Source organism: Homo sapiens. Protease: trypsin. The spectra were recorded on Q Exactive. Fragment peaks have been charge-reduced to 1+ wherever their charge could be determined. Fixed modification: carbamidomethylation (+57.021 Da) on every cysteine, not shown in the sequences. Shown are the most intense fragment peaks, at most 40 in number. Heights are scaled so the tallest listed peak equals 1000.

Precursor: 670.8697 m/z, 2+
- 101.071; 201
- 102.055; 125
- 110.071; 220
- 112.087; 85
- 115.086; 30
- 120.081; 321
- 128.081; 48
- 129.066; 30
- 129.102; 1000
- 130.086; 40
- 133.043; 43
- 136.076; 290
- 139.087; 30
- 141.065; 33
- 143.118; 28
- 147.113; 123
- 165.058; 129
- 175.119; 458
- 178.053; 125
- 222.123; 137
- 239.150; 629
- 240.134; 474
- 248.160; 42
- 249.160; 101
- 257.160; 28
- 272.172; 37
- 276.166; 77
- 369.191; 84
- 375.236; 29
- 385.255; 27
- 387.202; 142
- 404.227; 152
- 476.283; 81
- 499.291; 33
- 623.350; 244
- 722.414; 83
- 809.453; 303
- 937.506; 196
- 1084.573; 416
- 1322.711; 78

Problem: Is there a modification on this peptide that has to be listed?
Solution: No modification to report.

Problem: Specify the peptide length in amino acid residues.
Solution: Its length is 11 residues.

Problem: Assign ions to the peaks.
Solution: 175.119 (y1), 276.166 (y2), 375.236 (y3), 476.283 (y4), 623.350 (y5), 722.414 (y6), 809.453 (y7), 937.506 (y8), 1084.573 (y9), 257.160 (b2), 404.227 (b3), 239.150 (b2-H2O), 240.134 (b2-NH3), 387.202 (b3-NH3), 101.071 (a1), 112.087 (R-NH3 immonium), 120.081 (F immonium)

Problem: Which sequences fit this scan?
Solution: QKFQSVFTVTR
How sure: 0.99

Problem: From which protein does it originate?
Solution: Complement C1q subcomponent subunit C (C1QC, P02747), residues 116 to 126.

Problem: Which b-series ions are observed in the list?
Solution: b2 and b3.

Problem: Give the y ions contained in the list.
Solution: y1, y2, y3, y4, y5, y6, y7, y8 and y9.